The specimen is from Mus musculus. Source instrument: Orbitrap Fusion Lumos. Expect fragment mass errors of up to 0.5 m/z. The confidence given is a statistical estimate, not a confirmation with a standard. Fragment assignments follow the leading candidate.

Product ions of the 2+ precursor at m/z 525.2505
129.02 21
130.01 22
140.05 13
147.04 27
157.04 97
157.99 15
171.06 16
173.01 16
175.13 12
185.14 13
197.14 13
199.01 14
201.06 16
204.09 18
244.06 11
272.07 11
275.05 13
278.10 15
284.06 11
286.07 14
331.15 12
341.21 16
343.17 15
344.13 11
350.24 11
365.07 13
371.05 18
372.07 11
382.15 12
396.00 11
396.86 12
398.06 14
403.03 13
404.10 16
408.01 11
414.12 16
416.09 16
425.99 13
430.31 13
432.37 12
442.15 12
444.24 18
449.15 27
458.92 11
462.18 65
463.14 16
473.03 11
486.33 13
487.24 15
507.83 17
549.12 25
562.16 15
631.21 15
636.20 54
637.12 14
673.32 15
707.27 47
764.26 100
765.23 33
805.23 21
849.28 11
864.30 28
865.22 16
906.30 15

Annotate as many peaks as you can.
y(1) +K (147.04) | y(2) +G (204.09) | y(3) +H (341.21) | y(5) +QS[Phospho] (636.20) | y(6) +K (764.26) | y(7)^2 +V (432.37) | b(2) +WV (286.07) | b(3) +K (414.12) | y(1)-H2O (129.02) | y(1)-NH3 (130.01) | y(5) isotope (637.12) | y(6) isotope (765.23)

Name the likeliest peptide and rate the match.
{"WVKQS[Phospho]HGK": 0.99}

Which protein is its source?
Ig heavy chain V region AC38 205.12 (P06330), residues 36 to 43; it is shared, with other genes numbering 3.

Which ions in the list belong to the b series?
b2 and b3.